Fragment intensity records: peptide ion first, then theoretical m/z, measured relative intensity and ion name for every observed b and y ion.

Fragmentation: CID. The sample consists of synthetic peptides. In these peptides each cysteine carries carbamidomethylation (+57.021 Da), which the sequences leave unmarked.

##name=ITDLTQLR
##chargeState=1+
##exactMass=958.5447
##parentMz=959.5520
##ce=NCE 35
1. m=288.203 i=10 [y2]
2. m=330.166 i=20 [b3]
3. m=443.250 i=20 [b4]
4. m=517.309 i=30 [y4]
5. m=544.298 i=10 [b5]
6. m=630.393 i=1000 [y5]
7. m=672.356 i=40 [b6]
8. m=745.420 i=50 [y6]
9. m=785.440 i=40 [b7]
10. m=846.468 i=10 [y7]

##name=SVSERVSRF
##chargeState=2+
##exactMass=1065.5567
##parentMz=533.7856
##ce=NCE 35
1. m=187.108 i=118 [b2]
2. m=332.698 i=588 [y5^2+]
3. m=409.219 i=118 [y3]
4. m=440.735 i=118 [y7^2+]
5. m=451.246 i=1000 [b8^2+]
6. m=508.288 i=235 [y4]
7. m=559.283 i=118 [b5]
8. m=745.384 i=118 [b7]

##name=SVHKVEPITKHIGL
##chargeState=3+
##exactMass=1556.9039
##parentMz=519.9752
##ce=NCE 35
1. m=187.108 i=33 [b2]
2. m=189.123 i=66 [y2]
3. m=276.169 i=16 [b5^2+]
4. m=302.207 i=66 [y3]
5. m=324.167 i=82 [b3]
6. m=334.708 i=82 [y6^2+]
7. m=340.690 i=98 [b6^2+]
8. m=389.216 i=115 [b7^2+]
9. m=391.250 i=49 [y7^2+]
10. m=439.266 i=525 [y4]
11. m=445.758 i=426 [b8^2+]
12. m=452.262 i=246 [b4]
13. m=496.282 i=148 [b9^2+]
14. m=504.298 i=230 [y9^2+]
15. m=551.330 i=49 [b5]
16. m=553.832 i=98 [y10^2+]
17. m=560.330 i=33 [b10^2+]
18. m=567.361 i=66 [y5]
19. m=617.880 i=164 [y11^2+]
20. m=628.859 i=49 [b11^2+]
21. m=668.409 i=508 [y6]
22. m=680.373 i=328 [b6]
23. m=685.401 i=279 [b12^2+]
24. m=686.409 i=1000 [y12^2+]
25. m=713.912 i=131 [b13^2+]
26. m=781.493 i=49 [y7]
27. m=878.546 i=115 [y8]
28. m=890.509 i=33 [b8]